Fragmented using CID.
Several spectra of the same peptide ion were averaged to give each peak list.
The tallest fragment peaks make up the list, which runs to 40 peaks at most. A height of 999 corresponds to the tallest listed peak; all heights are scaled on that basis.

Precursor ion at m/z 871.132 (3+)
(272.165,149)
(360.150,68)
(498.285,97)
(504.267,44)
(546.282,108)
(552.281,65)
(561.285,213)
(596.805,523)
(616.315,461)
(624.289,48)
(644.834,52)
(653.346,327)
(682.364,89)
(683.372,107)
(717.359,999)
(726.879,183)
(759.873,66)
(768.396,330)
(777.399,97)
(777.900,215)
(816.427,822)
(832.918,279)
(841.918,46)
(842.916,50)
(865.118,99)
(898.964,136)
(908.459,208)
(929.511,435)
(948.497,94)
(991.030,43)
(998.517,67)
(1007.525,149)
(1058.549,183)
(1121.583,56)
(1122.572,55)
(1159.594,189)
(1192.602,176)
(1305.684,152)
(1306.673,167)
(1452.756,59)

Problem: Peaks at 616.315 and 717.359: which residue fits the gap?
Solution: The distance between the peaks is 101.044, which fits the residue mass of threonine (T), 101.048.

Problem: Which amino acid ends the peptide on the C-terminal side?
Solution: Arginine, symbol R.

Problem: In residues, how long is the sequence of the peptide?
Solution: Its length is 24 residues.

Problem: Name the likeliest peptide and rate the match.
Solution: LPSLSPSPEVNALFTELVTAC(cam)IPR (very high, 98%)

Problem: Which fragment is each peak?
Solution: 272.165 is y2 | 616.315 is y5 | 717.359 is y6 | 816.427 is y7 | 929.511 is y8 | 1058.549 is y9 | 1159.594 is y10 | 1306.673 is y11 | 498.285 is b5 | 682.364 is b7 | 908.459 is b9 | 1007.525 is b10 | 1192.602 is b12 | 1305.684 is b13 | 1452.756 is b14 | 644.834 is y11-H2O²⁺ | 865.118 is parent-H2O³⁺ | 624.289 is internal-PSPEVN

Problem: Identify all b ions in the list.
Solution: b5, b7, b9, b10, b12, b13 and b14.

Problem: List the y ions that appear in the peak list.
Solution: y2, y5, y6, y7, y8, y9, y10 and y11.